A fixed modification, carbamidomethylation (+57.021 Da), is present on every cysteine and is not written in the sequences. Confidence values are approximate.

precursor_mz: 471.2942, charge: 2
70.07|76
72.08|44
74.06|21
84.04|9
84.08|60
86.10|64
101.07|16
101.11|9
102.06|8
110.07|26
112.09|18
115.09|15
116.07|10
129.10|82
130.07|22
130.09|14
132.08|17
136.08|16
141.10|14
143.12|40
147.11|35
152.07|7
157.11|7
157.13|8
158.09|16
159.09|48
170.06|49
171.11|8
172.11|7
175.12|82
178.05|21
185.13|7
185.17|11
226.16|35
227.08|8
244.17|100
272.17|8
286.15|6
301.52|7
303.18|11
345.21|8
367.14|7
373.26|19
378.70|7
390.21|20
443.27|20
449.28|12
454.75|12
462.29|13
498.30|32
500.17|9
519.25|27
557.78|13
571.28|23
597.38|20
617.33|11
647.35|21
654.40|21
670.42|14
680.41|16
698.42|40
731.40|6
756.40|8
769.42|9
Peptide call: RVLEVTPK
Posterior probability: 99%
Could also be: -
Modified residues: none
Elemental formula: C42H76N12O12
Mass error: +3.5 ppm
Share of listed intensity explained: 50%
Bond coverage: 4 of 7
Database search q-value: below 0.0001
Order taken from the database: R1-E4
Assigned peaks: y2 (244.17), y1-H2O (129.10), imm P (70.07), imm L/I (86.10), imm K-NH3 (84.08), imm V (72.08), b6 (698.42), y1 (147.11), y2-H2O (226.16), b4 (498.30), imm T (74.06), b5 (597.38), imm R-NH3 (112.09), b6-H2O (680.41), a6 (670.42), y1-NH3 (130.09), prec-H2O++ (462.29), imm E-H2O (84.04), imm K (101.11), imm E (102.06), y3 (345.21)
Likely also present: GLREDVVR (2+), giving b2 (171.11), y1 (175.12), y3 (373.26), b5 (571.28), y5 (617.33), b7 (769.42)

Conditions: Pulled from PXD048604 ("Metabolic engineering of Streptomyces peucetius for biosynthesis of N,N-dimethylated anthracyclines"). Sampled organism(s): Streptomyces peucetius subsp. caesius. Protein digestion was performed with trypsin. Instrument and fragmentation method: Q Exactive HF, HCD.